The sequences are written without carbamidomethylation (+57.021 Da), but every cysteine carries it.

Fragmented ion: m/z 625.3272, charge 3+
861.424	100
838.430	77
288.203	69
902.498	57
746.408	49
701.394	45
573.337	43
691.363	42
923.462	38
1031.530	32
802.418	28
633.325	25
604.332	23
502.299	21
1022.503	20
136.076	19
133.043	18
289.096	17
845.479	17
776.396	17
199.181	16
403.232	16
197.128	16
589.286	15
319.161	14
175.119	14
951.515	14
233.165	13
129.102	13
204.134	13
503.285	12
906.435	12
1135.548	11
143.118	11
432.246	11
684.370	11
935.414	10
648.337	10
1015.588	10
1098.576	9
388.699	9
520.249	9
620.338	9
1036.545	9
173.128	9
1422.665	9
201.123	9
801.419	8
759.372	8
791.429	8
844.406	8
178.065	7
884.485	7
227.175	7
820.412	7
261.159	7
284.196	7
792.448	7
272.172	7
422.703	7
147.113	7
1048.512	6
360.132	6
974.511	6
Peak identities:
147.113	y1
204.134	y2
319.161	y3
432.246	y4
503.285	y5
604.332	y6
691.363	y7
838.430	y8
951.515	y9
1098.576	y10
648.337	b5
776.396	b6
388.699	b6²⁺
923.462	b7
1036.545	b8
129.102	y1-H2O
820.412	y8-H2O
759.372	b6-NH3
906.435	b7-NH3
620.338	a5
502.299	int. IQFI
136.076	Imm-Y
Candidate: YKENIQFIFSTALDGK
How sure: 0.50
Close rivals: YKENIQFIFSTAIDGK 0.50

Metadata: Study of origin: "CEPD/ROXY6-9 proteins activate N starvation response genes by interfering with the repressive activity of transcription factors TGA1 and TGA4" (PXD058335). The sample was taken from Arabidopsis thaliana. Experimental condition: strain: Col-0; material: root; treatment: biotin 150 µM, 1 h; extract: streptavidin pull-down of biotinylated proteins. Digestion was done with trypsin. Note that the instrument was Q Exactive HF. Note that fragments of known charge are reported as if singly charged.